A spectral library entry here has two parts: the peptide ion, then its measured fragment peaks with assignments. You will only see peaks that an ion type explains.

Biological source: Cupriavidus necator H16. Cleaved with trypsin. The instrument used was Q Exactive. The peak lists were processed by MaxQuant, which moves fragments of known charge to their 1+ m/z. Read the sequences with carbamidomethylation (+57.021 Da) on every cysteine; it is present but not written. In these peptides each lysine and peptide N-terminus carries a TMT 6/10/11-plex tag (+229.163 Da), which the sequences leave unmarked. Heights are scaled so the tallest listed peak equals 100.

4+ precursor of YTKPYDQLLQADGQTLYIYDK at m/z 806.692
2163.153 (44%) b15-H2O
2080.114 (12%) b14
1952.054 (18%) b13
1895.036 (51%) b12
1780.008 (26%) b11
1708.971 (55%) b10
1580.914 (89%) b9
1467.829 (100%) b8
1439.833 (15%) a8
1354.744 (64%) b7
1226.686 (59%) b6
930.518 (32%) y5
851.541 (21%) b3
767.452 (35%) y4
654.368 (80%) y3
491.305 (33%) y2
376.278 (73%) y1
230.171 (50%) tag ion
136.077 (47%) Imm-Y
101.072 (12%) Imm-Q
Estimated probability: 99%